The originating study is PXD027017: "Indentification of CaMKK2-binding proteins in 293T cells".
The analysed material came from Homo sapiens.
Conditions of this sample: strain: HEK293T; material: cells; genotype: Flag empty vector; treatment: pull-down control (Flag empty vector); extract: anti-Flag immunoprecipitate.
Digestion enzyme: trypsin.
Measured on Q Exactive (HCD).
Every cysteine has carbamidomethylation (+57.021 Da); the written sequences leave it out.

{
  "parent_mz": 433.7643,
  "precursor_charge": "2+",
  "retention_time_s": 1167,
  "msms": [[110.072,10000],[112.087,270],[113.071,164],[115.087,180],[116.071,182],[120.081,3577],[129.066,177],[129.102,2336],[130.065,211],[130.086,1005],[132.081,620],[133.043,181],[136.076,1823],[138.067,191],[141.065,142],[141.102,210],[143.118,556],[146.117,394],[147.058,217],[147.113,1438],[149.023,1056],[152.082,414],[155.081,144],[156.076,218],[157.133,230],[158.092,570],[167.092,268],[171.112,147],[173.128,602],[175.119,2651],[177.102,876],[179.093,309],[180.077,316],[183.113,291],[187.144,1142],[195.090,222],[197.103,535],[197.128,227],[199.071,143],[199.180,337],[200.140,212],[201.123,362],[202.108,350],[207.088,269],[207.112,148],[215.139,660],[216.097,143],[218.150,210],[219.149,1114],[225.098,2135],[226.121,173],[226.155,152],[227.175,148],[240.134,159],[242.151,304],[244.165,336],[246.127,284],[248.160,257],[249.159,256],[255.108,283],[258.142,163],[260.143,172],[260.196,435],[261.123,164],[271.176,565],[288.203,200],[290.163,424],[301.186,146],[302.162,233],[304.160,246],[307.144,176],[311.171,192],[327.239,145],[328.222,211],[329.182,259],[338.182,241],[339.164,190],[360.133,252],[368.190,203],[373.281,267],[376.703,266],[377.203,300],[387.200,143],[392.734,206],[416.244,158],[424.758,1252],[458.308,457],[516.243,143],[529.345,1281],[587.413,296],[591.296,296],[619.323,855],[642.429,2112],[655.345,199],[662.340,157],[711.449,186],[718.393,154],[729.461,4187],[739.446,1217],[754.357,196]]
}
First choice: HSIAGIIR 0.99
Modified residues: none
Chemical formula: C38H67N13O10
Theoretical neutral mass: 865.5134 Da
Explained intensity: 50%
Cleavages seen: 6 of 7
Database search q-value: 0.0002
Protein match: Tyrosine-protein kinase Fer (FER, P16591)
Protein's organism: Homo sapiens
Precursor neutral mass: 865.514 Da
Order taken from the database: G5-I6
Peak assignments: y(1) at 175.12 | y(2) at 288.20 | y(4) at 458.31 | y(5) at 529.35 | y(6) at 642.43 | y(7) at 729.46 | b(2) at 225.10 | b(3) at 338.18 | b(6)++ at 290.16 | y(1)-NH3 at 158.09 | y(2)-NH3 at 271.18 | y(7)-H2O at 711.45 | b(2)-H2O at 207.09 | a(2) at 197.10 | p-H2O++ at 424.76 | internal AG at 129.07 | internal GI-CO at 143.12 | internal GI at 171.11 | internal SI-CO at 173.13 | internal SI-H2O at 183.11 | internal II-CO at 199.18 | internal SI at 201.12 | internal II at 227.18 | internal IAG at 242.15 | internal SIAG at 329.18 | imm(H) at 110.07 | imm(R-NH3) at 112.09